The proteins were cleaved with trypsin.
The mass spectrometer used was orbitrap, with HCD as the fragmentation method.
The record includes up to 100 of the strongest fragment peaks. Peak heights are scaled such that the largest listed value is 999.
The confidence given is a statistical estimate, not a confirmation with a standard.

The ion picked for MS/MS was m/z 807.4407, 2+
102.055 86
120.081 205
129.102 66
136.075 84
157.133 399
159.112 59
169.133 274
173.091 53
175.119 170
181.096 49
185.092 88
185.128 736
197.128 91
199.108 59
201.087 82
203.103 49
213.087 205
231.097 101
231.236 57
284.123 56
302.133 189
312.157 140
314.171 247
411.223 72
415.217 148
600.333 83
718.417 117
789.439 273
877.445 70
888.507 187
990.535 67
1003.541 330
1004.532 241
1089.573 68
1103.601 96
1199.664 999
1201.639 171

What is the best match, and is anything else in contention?
LAETPVDVATLESIR (very high)

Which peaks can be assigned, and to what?
E immonium (102.055); a(2) (157.133); PV-28 internal (169.133); AT internal (173.091); y(1) (175.119); TP-18 internal (181.096); b(2) (185.128); PV internal (197.128); TP internal (199.108); AE internal (201.087); ET-28 internal (203.103); ET-18 internal (213.087); ET internal (231.097); AET-18 internal (284.123); AET internal (302.133); PVD internal (312.157); b(3) (314.171); PVDV internal (411.223); b(4) (415.217); y(11)(2+) (600.333); y(6) (718.417); y(7) (789.439); y(8) (888.507); y(9) (1003.541); y(11) (1199.664)

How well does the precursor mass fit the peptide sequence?
The error is -0.2 ppm relative to the theoretical m/z of 807.4409.

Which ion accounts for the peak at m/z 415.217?
What appears at m/z 415.217 is b(4), namely the first 4 residues (LAET), charge 1+.

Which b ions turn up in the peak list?
b2, b3 and b4.

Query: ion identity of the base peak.
Assignment for m/z 1199.664: y(11), i.e. the last 11 residues (PVDVATLESIR), charge 1+.